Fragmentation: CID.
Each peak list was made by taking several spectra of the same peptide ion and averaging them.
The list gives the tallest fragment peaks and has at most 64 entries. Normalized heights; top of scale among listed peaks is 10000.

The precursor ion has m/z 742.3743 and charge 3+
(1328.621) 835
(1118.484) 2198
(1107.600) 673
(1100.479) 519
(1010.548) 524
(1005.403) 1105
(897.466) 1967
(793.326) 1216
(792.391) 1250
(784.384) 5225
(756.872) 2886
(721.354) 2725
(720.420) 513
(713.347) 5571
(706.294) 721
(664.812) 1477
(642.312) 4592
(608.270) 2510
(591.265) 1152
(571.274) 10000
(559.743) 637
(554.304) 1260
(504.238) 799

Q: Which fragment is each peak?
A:
571.274 → y5
642.312 → y6 +A
713.347 → y7 +A
784.384 → y8 +A
897.466 → y9 +L
1010.548 → y10 +L
1107.600 → y11 +P
554.304 → y11^2+
504.238 → b4
591.265 → b5 +S
706.294 → b6 +D
793.326 → b7 +S
1005.403 → b9 +PD
1118.484 → b10 +L
1328.621 → b12 +PL
1100.479 → b10-H2O

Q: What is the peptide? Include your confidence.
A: LDFQSDSPDLPLLAAAPSPDR
Reliability: 0.99
Runners-up: n/a

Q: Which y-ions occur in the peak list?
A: y5, y6, y7, y8, y9, y10 and y11.

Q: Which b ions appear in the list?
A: b4, b5, b6, b7, b9, b10 and b12.